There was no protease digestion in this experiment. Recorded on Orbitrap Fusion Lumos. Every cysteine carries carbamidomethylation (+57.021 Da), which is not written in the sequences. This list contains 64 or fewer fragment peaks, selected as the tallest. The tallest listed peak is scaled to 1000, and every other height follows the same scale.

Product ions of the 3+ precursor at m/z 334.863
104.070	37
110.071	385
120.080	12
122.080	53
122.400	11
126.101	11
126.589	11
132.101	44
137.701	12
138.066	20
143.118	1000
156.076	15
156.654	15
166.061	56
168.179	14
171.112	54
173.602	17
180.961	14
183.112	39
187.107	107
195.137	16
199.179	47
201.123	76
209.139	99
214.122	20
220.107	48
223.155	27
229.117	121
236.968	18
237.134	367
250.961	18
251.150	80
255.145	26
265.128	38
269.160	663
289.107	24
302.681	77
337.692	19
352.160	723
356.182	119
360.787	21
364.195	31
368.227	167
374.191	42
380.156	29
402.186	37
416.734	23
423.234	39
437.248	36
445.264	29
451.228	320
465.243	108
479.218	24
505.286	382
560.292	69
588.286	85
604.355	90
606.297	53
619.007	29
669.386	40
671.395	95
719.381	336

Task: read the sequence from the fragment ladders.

The precursor sits at m/z 334.863 with charge 3+, so the neutral mass is 1001.567 Da.

y series, read from the C-terminus, beginning at water plus a proton (19.018):
y1 132.101: +113.083 = L/I
y2 269.160: +137.059 = H
y3 368.227: +99.067 = V
y4 505.286: +137.059 = H
y5 604.355: +99.069 = V
y6 719.381: +115.026 = D
Taking the last y ion from MH+ leaves 283.19 = a gap, left open

These steps get as far as {283.19}DVHVHL, leaving the gaps open. Mass does not tell L from I, so L stands for either.

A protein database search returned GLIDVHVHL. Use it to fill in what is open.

GLI weighs 283.190, for the gap of 283.19.
Its calculated mass is 1001.566 Da, and the precursor gives 1001.567.

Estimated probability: 0.99
Interpreted peaks:
110.07	imm. H
132.10	y1+
143.12	a2+
171.11	b2+
201.12	internal ID-CO
209.14	internal VH-CO
229.12	internal ID
237.13	internal VH
251.15	y2-H2O+
269.16	y2+
302.68	y5++
352.16	internal DVH
368.23	y3+
374.19	internal HVH
416.73	y7++
451.23	internal DVHV
465.24	internal IDVH
505.29	y4+
604.36	y5+
719.38	y6+